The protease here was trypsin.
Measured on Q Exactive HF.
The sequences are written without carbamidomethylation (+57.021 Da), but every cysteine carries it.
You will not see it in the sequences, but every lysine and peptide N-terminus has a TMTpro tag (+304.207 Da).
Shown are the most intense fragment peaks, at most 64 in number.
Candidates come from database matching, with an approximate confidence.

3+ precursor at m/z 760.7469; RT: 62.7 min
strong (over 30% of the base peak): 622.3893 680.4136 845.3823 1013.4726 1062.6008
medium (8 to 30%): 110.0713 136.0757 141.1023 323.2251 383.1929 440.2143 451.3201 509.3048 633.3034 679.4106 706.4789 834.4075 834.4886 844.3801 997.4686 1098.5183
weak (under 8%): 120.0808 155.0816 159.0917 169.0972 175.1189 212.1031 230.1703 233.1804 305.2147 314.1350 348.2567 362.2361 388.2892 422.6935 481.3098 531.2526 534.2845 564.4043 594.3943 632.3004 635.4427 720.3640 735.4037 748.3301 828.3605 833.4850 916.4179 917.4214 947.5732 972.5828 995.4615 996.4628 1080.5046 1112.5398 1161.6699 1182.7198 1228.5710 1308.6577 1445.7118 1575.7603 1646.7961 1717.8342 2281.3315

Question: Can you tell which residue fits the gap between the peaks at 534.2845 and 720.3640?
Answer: Gap 186.0795: tryptophan (W), residue mass 186.0793.

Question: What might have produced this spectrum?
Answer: DNWNYTPLHEAAIK (0.99)

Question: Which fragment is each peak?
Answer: y(1) at 451.3201; y(2) at 564.4043; y(3) at 635.4427; y(4) at 706.4789; y(6) at 972.5828; y(8) at 1182.7198; b(2) at 534.2845; b(3) at 720.3640; b(4) at 834.4075; b(5) at 997.4686; b(6) at 1098.5183; b(8) at 1308.6577; b(9) at 1445.7118; b(6)-H2O at 1080.5046; immonium H at 110.0713; immonium Y at 136.0757; immonium W at 159.0917; intact tag at 305.2147